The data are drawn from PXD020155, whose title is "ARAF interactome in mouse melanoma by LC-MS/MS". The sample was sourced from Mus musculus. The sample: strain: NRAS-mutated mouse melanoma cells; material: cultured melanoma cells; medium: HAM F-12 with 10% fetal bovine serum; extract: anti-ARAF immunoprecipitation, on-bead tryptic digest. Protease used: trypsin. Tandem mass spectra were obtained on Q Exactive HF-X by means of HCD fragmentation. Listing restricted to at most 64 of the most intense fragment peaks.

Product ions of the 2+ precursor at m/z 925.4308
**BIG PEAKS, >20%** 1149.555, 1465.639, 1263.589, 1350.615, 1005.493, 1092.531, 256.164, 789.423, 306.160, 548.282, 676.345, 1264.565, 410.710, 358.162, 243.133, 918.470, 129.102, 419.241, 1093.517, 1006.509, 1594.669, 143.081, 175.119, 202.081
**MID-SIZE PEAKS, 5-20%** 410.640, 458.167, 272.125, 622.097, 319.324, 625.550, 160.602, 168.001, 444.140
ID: AALEDSNGSSELQEIMR
Confidence: 0.99
Alternatives: none in contention
Calculated mass: 1848.8524 Da | Precursor error: -2.9 ppm | Backbone bonds with an ion: 15 of 16 | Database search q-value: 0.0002 | Precursor neutral mass: 1848.847 Da | Order not shown by the fragments: none
Annotation:
- y1, 175.119
- y2, 306.160
- y3, 419.241
- y4, 548.282
- y5, 676.345
- y6, 789.423
- y7, 918.470
- y8, 1005.493
- y9, 1092.531
- y10, 1149.555
- y11, 1263.589
- y12, 1350.615
- y13, 1465.639
- b2, 143.081
- b3, 256.164
- int. SN, 202.081
- int. LE, 243.133
- int. LED, 358.162